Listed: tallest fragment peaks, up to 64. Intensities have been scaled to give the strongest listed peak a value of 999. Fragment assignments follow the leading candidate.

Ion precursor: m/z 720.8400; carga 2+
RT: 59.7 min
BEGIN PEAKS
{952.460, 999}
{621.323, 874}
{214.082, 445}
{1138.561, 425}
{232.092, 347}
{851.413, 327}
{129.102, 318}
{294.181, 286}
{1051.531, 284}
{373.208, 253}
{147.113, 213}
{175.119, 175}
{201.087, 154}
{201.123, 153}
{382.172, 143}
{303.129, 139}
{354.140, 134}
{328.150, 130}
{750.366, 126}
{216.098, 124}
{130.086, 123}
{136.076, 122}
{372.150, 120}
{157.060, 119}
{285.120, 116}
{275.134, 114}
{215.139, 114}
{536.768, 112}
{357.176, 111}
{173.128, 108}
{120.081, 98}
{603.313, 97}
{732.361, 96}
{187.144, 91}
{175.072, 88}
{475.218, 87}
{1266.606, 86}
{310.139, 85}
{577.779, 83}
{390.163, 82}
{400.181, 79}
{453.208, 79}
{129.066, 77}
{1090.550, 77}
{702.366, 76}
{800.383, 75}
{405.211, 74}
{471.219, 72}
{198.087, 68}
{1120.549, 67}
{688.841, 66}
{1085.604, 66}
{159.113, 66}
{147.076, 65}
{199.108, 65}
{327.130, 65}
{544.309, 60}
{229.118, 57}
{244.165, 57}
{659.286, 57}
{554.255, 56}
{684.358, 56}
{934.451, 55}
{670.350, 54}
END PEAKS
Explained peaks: {"120.081": "immonium F", "129.066": "internal GA", "129.102": "y1-H2O", "130.086": "y1-NH3", "147.076": "a2", "147.113": "y1", "157.060": "b2-H2O", "173.128": "internal VT-CO", "175.072": "b2", "198.087": "internal SGA-H2O", "199.108": "internal PT", "201.123": "internal VT", "214.082": "b3-H2O", "216.098": "internal SGA", "232.092": "b3", "275.134": "a4", "285.120": "b4-H2O", "294.181": "y2", "303.129": "b4", "310.139": "internal TQ[+0.9840]P-H2O", "328.150": "internal TQ[+0.9840]P", "372.150": "b5-H2O", "390.163": "b5", "405.211": "y3-H2O", "471.219": "b6-H2O", "475.218": "internal PTEF", "603.313": "y5-H2O", "621.323": "y5", "732.361": "y6-H2O", "750.366": "y6", "851.413": "y7", "934.451": "y8-H2O", "952.460": "y8", "1051.531": "y9", "1120.549": "y10-H2O", "1138.561": "y10"}
Assignment: SSGASVTTQ[+0.9840]PTEFK (confidence 0.99)
Molecular formula: C61H97N15O25 | Intensity explained: 73% | Bonds covered: 10 of 13 | Observed mass: 1439.665 Da | Residues the ladder does not order: P10-E12

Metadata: Sample organism: Homo sapiens. Experimental condition: run type: fraction series; strain: HEK293; material: cells; dose: 250 µg peptide; fraction: 04. Protein cleavage by trypsin. Fragmentation type: HCD.